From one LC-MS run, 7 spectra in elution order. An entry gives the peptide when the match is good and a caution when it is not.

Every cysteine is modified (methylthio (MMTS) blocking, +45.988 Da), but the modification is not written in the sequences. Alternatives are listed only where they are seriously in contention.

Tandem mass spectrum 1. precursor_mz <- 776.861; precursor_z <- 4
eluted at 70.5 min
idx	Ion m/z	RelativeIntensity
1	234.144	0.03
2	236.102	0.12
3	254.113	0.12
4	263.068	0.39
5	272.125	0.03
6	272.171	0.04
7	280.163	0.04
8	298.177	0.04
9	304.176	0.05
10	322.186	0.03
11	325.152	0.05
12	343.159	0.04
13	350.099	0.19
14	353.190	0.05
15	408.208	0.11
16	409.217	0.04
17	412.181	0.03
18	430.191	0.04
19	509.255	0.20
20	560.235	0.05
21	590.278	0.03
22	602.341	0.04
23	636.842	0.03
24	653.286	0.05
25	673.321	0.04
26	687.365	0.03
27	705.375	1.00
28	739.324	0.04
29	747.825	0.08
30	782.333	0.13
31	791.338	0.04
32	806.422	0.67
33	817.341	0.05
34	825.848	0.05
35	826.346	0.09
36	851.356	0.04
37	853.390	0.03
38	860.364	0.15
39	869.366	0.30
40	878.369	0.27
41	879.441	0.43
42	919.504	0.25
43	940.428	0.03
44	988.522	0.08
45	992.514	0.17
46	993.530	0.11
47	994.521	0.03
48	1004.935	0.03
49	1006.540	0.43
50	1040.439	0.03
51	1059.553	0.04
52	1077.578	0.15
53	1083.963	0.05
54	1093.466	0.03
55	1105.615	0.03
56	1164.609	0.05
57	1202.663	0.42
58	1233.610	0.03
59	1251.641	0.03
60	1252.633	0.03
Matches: {"HALSEDSISHTGN[Deamidated]GSSSSPSSASLTPVTSSSK isolated at M+1": "90%"}
Bond coverage: 17 of 31
Marked peaks: 234.144 y2; 408.208 y4; 509.255 y5; 705.375 y7; 353.190 y7(2+); 806.422 y8; 919.504 y9; 1006.540 y10; 1077.578 y11; 1164.609 y12; 1251.641 y13; 322.186 b3; 409.217 b4; 653.286 b6; 940.428 b9; 747.825 b15(2+); 791.338 b16(2+); 878.369 b18(2+); 687.365 y7-18; 988.522 y10-18; 1059.553 y11-18; 304.176 b3-18; 782.333 b16-18(2+); 825.848 b17-18(2+); 826.346 b17-17(2+); 869.366 b18-18(2+); 1004.935 b21-18(2+); 1040.439 b22-18(2+); 1083.963 b23-18(2+); 254.113 internal SSP-18; 272.125 internal SSP; 280.163 internal TPV-18; 298.177 internal TPV; 343.159 internal PSSA; 430.191 internal PSSAS

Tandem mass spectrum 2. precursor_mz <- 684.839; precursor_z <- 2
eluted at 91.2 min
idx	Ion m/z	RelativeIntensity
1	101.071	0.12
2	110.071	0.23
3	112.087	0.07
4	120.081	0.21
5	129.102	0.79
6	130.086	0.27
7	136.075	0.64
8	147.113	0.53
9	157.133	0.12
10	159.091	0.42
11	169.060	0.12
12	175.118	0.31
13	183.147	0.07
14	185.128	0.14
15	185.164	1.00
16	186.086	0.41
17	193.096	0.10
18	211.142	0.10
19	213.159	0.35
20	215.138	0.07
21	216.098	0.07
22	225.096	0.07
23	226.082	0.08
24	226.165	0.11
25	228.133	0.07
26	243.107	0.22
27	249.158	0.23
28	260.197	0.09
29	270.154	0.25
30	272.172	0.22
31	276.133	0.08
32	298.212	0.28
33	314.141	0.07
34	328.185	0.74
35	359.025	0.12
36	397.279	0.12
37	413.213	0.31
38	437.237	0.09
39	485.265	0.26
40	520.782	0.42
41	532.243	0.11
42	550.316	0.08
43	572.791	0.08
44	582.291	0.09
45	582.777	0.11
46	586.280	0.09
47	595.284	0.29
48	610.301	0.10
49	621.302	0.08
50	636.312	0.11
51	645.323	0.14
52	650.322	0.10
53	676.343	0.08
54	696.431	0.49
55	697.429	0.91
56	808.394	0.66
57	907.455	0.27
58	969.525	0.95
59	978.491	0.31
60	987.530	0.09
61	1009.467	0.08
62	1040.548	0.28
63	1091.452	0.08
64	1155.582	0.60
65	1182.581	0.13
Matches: {"GQGFAVYINNER isolated at M+1": "99%"}
Bond coverage: 8 of 11
Marked peaks: 175.118 y1; 532.243 y4; 645.323 y5; 808.394 y6; 907.455 y7; 978.491 y8; 1182.581 y10; 186.086 b2; 243.107 b3; 169.060 b2-17; 225.096 b3-18; 226.082 b3-17; 276.133 internal GFA; 101.071 immonium Q; 112.087 immonium R-17; 120.081 immonium F; 136.075 immonium Y

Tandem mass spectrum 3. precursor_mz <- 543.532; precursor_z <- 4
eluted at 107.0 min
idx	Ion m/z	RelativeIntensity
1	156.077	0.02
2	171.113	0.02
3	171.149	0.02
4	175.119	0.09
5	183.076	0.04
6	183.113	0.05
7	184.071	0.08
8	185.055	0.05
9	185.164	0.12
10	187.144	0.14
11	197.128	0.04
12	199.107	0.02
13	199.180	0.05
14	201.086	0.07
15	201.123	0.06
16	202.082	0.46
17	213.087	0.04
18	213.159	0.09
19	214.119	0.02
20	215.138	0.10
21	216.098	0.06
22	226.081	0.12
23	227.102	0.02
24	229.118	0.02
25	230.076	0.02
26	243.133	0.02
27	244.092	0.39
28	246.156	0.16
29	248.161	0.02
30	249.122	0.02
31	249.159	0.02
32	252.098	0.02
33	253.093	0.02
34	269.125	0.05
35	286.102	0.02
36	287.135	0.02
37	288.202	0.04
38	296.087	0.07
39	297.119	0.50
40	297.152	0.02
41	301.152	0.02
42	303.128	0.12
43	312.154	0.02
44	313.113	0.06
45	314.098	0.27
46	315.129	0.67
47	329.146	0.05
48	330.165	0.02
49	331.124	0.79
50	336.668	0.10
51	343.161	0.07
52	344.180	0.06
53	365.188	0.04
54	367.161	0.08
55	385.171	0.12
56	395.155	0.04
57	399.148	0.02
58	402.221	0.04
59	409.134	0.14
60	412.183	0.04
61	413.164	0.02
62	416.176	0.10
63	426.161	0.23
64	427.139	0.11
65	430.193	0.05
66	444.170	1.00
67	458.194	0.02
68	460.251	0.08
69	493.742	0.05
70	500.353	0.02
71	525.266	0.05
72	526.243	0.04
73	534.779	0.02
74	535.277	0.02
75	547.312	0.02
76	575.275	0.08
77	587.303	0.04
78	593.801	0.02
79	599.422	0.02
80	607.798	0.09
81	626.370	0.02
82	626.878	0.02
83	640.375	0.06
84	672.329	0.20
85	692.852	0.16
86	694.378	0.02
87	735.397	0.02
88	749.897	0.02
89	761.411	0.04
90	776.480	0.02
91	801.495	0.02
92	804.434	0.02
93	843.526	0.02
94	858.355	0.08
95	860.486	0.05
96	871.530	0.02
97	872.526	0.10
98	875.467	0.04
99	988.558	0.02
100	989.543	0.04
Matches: {"RPGRFDQEVEIGIPDVDAR isolated at M+2": "90%"}
Bond coverage: 8 of 18
Marked peaks: 175.119 y1; 246.156 y2; 460.251 y4; 575.275 y5; 672.329 y6; 336.668 y6(2+); 493.742 b8(2+); 607.798 b10(2+); 692.852 b12(2+)

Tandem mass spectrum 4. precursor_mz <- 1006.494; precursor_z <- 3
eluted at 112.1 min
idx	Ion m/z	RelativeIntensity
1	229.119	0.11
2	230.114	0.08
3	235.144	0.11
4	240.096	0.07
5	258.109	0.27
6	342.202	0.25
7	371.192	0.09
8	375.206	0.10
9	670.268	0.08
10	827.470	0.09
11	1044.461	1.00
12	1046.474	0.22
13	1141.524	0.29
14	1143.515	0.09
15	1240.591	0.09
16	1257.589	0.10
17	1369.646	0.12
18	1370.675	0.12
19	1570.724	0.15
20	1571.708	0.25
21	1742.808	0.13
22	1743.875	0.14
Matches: {"QEISEEETTVKPLFQNVPEQGEEPMK isolated at M+1": "85%"}
Bond coverage: 7 of 25
Marked peaks: 375.206 y3; 1044.461 y9; 1143.515 y10; 1257.589 y11; 1742.808 y15; 258.109 b2; 371.192 b3; 240.096 b2-18; 230.114 a2; 670.268 internal PEQGEE

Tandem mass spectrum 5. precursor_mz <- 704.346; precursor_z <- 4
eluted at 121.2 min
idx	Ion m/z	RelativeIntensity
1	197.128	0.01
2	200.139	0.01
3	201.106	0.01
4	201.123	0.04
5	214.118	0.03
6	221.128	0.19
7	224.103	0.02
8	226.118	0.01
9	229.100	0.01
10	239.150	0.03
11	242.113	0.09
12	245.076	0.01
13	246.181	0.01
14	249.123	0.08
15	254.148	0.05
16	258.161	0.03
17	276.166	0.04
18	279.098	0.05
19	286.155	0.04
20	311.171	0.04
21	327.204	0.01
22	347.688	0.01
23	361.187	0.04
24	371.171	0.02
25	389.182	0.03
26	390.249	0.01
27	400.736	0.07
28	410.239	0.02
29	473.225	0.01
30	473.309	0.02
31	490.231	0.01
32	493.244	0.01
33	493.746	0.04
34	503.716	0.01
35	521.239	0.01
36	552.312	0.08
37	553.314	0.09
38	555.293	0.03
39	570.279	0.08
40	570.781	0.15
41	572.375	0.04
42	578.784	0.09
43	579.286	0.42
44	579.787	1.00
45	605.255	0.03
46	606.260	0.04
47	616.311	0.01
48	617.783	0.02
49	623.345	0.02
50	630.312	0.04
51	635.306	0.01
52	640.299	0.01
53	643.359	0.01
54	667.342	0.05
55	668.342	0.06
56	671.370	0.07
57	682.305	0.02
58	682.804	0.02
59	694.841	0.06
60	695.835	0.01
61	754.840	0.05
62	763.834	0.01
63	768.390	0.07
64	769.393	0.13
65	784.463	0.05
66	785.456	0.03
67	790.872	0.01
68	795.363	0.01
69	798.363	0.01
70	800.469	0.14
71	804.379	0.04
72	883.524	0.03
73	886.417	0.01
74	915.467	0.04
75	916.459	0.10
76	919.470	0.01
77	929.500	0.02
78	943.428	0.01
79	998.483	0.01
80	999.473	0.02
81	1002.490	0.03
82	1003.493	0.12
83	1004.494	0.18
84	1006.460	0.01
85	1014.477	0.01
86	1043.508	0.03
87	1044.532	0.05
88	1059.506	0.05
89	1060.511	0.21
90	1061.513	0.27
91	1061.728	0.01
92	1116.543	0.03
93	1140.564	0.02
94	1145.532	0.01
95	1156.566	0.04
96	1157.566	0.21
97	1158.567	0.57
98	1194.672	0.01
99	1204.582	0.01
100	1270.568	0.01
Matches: {"VWSDKPDGHSGLN[Deamidated]GGVYDEPMVNLVK": "80%", "VWSDKPDGHSGLNGGVYDEPMVNLVK isolated at M+1": "10%"}
Marked peaks (top candidate): 246.181 y2; 473.309 y4; 572.375 y5; 800.469 y7; 400.736 y7(2+); 929.500 y8; 1044.532 y9; 286.155 b2; 616.311 b5; 640.299 b12(2+); 754.840 b15(2+); 804.379 b16(2+); 943.428 b18(2+); 795.363 b16-18(2+); 258.161 a2

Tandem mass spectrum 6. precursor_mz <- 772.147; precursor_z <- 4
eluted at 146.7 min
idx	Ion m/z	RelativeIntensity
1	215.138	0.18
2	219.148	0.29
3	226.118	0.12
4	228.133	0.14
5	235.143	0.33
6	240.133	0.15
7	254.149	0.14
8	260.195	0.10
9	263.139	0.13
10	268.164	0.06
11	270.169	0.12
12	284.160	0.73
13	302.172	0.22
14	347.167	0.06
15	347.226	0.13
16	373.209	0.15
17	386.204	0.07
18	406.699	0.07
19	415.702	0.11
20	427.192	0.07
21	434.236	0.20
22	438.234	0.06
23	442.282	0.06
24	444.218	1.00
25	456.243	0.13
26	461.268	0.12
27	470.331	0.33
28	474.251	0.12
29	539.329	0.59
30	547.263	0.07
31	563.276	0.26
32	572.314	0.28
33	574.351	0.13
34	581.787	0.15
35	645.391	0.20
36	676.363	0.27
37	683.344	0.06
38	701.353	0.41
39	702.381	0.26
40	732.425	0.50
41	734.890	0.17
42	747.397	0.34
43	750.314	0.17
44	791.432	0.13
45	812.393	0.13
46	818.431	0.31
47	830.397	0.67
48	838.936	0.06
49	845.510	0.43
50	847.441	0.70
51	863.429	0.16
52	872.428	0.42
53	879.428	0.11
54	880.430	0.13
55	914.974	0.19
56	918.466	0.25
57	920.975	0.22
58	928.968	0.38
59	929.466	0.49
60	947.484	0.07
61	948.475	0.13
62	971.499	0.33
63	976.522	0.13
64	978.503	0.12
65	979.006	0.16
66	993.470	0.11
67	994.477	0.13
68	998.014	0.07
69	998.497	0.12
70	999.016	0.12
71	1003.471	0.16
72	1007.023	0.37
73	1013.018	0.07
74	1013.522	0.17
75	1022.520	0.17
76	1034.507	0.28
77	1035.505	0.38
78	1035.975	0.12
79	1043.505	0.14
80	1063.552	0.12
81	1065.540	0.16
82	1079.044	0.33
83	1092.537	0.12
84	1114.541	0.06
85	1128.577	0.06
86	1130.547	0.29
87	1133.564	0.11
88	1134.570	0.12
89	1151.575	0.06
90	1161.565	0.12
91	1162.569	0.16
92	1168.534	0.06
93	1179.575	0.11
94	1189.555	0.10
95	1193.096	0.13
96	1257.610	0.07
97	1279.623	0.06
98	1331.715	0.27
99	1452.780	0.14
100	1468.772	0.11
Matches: unknown

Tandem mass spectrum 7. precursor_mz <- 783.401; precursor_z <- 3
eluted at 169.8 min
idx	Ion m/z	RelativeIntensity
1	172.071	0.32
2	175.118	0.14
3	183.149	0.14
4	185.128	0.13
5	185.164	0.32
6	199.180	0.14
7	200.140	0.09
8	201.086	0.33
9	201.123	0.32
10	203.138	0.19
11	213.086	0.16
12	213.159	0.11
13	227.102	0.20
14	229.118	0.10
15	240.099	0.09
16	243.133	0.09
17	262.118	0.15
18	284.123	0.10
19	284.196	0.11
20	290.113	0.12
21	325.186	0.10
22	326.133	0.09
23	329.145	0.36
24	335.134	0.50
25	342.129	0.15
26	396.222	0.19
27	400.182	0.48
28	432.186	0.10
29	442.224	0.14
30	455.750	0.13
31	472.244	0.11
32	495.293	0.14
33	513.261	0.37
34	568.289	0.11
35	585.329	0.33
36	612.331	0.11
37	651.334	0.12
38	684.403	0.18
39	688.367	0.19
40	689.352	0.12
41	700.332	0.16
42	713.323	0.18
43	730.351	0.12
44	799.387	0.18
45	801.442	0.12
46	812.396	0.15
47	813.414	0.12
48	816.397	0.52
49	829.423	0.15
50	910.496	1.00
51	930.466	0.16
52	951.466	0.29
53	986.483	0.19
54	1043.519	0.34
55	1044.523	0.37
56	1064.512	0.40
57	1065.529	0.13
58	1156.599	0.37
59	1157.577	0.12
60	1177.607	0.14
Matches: {"DLPRDFLEGLFNEIANNEIK isolated at M+1": "85%"}
Bond coverage: 7 of 19
Marked peaks: 688.367 y6; 801.442 y7; 1044.523 y9; 229.118 b2; 986.483 b8; 1043.519 b9; 1156.599 b10; 513.261 b9-18(2+); 201.123 a2

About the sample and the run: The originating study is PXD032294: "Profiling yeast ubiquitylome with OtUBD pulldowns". Taxonomy: Saccharomyces cerevisiae. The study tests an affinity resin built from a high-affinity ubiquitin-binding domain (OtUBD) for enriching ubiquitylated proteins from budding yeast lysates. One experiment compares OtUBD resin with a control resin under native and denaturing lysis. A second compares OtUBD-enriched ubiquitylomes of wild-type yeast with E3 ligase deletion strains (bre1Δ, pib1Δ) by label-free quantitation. Sample details: material: whole cell lysate, affinity pulldown eluate; medium: YPD; time: mid-exponential phase. The proteins underwent trypsin digestion. MS used: Q Exactive.